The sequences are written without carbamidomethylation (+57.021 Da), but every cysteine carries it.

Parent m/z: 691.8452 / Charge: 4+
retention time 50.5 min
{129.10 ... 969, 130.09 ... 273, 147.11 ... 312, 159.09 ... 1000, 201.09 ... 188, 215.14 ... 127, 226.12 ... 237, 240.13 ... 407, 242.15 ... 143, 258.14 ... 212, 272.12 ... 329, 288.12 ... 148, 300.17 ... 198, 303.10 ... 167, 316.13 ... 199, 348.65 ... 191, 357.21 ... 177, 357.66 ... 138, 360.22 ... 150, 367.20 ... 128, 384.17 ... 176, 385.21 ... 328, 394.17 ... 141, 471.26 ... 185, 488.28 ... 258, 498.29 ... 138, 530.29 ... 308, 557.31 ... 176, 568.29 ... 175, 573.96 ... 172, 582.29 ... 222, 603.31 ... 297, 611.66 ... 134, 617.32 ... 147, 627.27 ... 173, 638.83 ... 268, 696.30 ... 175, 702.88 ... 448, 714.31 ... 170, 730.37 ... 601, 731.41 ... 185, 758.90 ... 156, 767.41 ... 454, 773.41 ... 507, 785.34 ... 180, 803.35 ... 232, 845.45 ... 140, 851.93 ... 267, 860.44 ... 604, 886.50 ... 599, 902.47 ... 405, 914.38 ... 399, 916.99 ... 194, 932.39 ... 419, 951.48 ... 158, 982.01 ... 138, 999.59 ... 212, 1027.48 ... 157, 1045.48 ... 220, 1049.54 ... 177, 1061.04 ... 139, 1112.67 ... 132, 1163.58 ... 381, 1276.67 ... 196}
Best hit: EGDKSQSAEIWEKLNFGNKDQNVK 0.99
Chemical formula: C119H186N34O42
Calculated mass: 2763.3464 Da
Precursor mass error: +1.9 ppm
Intensity explained: 67%
Cleavages seen: 15 of 23
Source protein: Arginine/serine-rich coiled-coil protein 2 (RSRC2, Q7L4I2)
Position in protein: 344-367
Identified fragments: 147.11: y1, 360.22: y3, 488.28: y4, 603.31: y5, 731.41: y6, 845.45: y7, 902.47: y8, 1049.54: y9, 1163.58: y10, 582.29: y10++, 1276.67: y11, 638.83: y11++, 702.88: y12++, 767.41: y13++, 860.44: y14++, 573.96: y14+++, 916.99: y15++, 611.66: y15+++, 803.35: b8, 932.39: b9, 1045.48: b10, 129.10: y1-H2O, 130.09: y1-NH3, 471.26: y4-NH3, 758.90: y13-NH3++, 851.93: y14-NH3++, 627.27: b6-H2O, 714.31: b7-H2O, 357.66: b7-H2O++, 785.34: b8-H2O, 914.38: b9-H2O, 1027.48: b10-H2O, 201.09: internal AE, 240.13: internal EK-H2O, 258.14: internal EK, 288.12: internal SAE, 300.17: internal IW, 316.13: internal WE, 557.31: internal IWEK, 159.09: imm W

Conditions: Sample species: Homo sapiens. The sample: clinical group: histologically normal; time: fetal; material: ovary; extract: basic reversed-phase peptide fractionation; method: basic reversed-phase fractionation, LTQ Orbitrap Elite; fraction: 21. Proteolysis was carried out with trypsin. The experiment used HCD for fragmentation.